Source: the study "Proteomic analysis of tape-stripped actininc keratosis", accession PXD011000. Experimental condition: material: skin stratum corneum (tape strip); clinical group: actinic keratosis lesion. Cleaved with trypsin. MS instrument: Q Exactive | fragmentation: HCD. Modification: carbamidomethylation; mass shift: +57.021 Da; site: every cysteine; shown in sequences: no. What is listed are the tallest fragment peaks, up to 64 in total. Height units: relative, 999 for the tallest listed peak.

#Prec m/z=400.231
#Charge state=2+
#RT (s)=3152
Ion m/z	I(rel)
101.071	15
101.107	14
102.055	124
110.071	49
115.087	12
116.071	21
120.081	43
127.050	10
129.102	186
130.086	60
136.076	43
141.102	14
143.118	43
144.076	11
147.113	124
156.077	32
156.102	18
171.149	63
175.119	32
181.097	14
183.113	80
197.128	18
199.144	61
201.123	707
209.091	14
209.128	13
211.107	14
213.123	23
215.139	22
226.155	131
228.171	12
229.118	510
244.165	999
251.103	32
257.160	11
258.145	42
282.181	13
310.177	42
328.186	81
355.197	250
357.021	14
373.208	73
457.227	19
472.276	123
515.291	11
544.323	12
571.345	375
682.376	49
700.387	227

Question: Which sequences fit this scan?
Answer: VEVVEPK, very high

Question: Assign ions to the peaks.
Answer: {"101.107": "imm. K", "102.055": "imm. E", "129.102": "y1-H2O", "130.086": "y1-NH3", "147.113": "y1", "171.149": "int(VV-CO)", "199.144": "int(VV)", "201.123": "a2", "211.107": "b2-H2O", "226.155": "y2-H2O", "229.118": "b2", "244.165": "y2", "310.177": "b3-H2O", "328.186": "b3", "355.197": "y3-H2O", "373.208": "y3", "457.227": "int(EVVE)", "472.276": "y4", "571.345": "y5", "682.376": "y6-H2O", "700.387": "y6"}

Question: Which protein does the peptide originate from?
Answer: Alpha-2-macroglobulin-like protein 1 (A2ML1, A8K2U0), residues 221 to 227.

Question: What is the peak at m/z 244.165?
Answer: The ion y2 accounts for m/z 244.165: the last 2 residues (PK), charge 1+.